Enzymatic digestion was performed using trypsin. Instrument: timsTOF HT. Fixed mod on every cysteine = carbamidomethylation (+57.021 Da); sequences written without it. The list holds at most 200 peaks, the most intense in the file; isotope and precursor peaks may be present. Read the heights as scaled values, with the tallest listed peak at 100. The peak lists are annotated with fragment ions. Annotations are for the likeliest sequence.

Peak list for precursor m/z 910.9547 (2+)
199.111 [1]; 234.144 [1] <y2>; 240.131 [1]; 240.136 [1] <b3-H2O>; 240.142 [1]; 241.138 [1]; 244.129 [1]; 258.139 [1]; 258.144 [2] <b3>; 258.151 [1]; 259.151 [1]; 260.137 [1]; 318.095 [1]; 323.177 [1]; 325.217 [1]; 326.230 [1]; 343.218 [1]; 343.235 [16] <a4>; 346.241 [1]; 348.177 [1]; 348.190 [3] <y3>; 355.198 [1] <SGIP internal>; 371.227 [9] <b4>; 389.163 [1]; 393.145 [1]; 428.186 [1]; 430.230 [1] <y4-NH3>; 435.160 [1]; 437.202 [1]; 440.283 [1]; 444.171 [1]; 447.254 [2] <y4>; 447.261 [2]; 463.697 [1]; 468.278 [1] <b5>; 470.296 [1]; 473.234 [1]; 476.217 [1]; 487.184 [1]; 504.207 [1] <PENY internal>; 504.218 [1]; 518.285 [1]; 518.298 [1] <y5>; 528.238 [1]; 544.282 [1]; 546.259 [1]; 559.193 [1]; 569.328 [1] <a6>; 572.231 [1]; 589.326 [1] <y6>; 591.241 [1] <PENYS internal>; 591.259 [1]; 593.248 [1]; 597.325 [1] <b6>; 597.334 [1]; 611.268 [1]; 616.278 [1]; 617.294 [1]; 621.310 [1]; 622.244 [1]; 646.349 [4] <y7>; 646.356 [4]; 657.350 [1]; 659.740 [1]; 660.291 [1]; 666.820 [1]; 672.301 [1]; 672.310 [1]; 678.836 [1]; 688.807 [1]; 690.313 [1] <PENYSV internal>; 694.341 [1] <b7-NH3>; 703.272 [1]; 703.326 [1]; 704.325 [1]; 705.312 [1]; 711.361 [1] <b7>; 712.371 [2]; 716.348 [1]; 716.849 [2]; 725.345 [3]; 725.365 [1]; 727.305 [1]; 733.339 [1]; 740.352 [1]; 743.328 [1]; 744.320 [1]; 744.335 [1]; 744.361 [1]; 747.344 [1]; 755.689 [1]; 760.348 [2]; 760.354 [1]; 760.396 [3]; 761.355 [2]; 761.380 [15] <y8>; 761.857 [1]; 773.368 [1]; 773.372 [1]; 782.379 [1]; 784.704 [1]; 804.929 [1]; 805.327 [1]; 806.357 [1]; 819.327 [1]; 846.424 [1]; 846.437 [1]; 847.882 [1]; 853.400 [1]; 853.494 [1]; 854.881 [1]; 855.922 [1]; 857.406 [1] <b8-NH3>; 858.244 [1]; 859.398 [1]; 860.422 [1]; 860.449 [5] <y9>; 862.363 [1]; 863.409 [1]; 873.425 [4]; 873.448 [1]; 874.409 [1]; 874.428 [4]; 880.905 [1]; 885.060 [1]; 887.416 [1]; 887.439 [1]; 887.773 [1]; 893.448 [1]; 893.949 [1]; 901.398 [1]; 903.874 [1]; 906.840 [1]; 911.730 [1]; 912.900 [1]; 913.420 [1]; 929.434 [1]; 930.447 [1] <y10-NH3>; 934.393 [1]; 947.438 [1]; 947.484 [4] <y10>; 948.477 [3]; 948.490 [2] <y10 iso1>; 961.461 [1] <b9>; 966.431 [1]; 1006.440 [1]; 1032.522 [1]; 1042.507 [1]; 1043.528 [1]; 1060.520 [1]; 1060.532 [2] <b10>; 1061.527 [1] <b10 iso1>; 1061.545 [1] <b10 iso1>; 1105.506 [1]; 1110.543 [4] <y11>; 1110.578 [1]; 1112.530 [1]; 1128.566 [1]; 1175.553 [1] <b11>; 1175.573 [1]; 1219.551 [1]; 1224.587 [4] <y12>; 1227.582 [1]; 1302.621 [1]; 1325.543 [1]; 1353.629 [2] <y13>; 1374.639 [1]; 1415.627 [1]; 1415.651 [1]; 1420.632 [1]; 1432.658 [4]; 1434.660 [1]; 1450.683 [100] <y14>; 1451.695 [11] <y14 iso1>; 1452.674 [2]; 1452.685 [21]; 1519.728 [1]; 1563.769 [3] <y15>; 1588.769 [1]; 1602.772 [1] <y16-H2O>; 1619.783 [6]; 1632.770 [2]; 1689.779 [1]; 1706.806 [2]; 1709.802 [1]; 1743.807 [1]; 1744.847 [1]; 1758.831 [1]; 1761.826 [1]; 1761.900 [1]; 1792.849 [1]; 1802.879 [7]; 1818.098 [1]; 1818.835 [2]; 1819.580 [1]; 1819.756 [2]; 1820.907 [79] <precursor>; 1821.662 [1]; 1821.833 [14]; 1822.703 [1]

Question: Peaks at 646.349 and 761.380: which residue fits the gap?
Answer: A difference of 115.031 is observed; it matches asparagine (N) with deamidation, residue mass 115.027.

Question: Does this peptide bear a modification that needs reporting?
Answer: Yes. To report: deamidation on N11.

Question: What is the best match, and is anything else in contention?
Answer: ISGIPENYSVN[+0.9840]GAAVNSK (confidence 0.99)

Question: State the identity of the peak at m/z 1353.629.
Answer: m/z 1353.629, ion y13, the last 13 residues (ENYSVNGAAVNSK), charge 1+.

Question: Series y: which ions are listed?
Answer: y2, y3, y4, y5, y6, y7, y8, y9, y10, y11, y12, y13, y14 and y15.

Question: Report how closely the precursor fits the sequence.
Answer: A theoretical m/z of 910.9549 puts the error at -0.2 ppm.

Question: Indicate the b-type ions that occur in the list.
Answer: b3, b4, b5, b6, b7, b9, b10 and b11.